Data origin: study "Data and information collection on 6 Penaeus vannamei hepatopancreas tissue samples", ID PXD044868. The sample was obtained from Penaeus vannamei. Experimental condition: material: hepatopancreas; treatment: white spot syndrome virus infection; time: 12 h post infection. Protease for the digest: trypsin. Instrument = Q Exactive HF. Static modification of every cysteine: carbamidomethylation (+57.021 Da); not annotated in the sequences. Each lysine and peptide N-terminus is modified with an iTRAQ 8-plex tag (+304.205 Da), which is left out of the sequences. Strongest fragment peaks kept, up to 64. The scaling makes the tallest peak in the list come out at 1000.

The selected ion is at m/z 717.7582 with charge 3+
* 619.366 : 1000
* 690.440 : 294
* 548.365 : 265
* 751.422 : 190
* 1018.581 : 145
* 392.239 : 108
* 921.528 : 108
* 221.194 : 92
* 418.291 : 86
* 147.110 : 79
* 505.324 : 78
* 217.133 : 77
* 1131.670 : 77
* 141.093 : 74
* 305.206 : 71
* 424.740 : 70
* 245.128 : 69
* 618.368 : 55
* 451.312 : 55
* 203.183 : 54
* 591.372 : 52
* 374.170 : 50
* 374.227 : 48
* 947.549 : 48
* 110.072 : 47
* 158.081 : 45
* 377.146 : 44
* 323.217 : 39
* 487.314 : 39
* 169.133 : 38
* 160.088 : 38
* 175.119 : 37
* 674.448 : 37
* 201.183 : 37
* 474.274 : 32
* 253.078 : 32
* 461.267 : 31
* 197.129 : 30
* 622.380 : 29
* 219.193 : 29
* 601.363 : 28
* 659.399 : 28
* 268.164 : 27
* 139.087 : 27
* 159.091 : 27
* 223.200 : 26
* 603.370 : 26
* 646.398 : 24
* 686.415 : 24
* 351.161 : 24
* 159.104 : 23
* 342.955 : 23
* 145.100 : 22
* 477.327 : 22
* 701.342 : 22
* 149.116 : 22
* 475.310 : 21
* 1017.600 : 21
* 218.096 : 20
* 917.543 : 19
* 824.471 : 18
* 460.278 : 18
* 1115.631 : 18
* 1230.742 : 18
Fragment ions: 268.164 PVA internal, 374.170 FEP internal, 418.291 b1, 451.312 y1, 461.267 y5²⁺, 475.310 b2, 548.365 y2, 622.380 b3, 659.399 y3-H2O, 751.422 b4, 824.471 y4, 921.528 y5, 947.549 b6, 1018.581 b7, 1131.670 b8, 1230.742 b9
Best match: LGFEPVALVPFEPK (prob. 99%)
Elemental formula: C90[13C]14H163N21[15N]2O25
Precursor mass error: -3.4 ppm
Cleavages seen: 11 of 13
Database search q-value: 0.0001
Protein: Xaa-Pro aminopeptidase 2 (C7M84_012074, A0A423UA16)
Protein positions: 478-491
Measured neutral mass: 2150.253 Da
Cleavage: one end was not made by the enzyme